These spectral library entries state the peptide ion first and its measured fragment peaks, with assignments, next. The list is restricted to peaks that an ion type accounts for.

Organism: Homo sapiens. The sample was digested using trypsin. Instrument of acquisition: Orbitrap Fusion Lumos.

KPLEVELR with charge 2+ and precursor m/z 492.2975
mz 101.107 intensity 43 (a1); mz 102.055 intensity 23 (imm E); mz 158.091 intensity 22 (y1-17); mz 175.118 intensity 159 (y1); mz 183.149 intensity 244 (int(PL-28)); mz 208.144 intensity 26 (b2-18); mz 211.144 intensity 119 (int(PL)); mz 226.154 intensity 63 (b2);
mz 288.203 intensity 207 (y2); mz 321.228 intensity 39 (b3-18); mz 339.241 intensity 22 (b3); mz 340.186 intensity 80 (b6-17^2); mz 417.245 intensity 23 (y3); mz 428.250 intensity 261 (y7^2); mz 439.256 intensity 24 (int(PLEV)); mz 483.292 intensity 136 (precursor-18^2);
mz 483.788 intensity 230 (precursor-17^2); mz 516.314 intensity 119 (y4); mz 645.352 intensity 349 (y5); mz 696.391 intensity 49 (b6); mz 758.439 intensity 389 (y6); mz 855.492 intensity 999 (y7)
Chance of being right: 99%

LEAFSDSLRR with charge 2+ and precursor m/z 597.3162
mz 120.080 intensity 275 (imm F); mz 175.118 intensity 783 (y1); mz 215.138 intensity 999 (a2); mz 243.133 intensity 958 (b2); mz 314.170 intensity 443 (b3); mz 440.735 intensity 200 (y7^2); mz 476.253 intensity 872 (y8^2); mz 514.310 intensity 153 (y4-17);
mz 531.336 intensity 391 (y4); mz 540.776 intensity 271 (y9^2); mz 588.311 intensity 230 (precursor-18^2); mz 629.338 intensity 135 (y5-17); mz 716.370 intensity 399 (y6-17); mz 733.395 intensity 169 (y6); mz 863.434 intensity 287 (y7-17); mz 880.466 intensity 98 (y7);
mz 934.472 intensity 542 (y8-17); mz 951.498 intensity 179 (y8); mz 991.517 intensity 88 (a9); mz 1019.516 intensity 253 (b9); mz 1063.519 intensity 170 (y9-17)
Chance of being right: 99%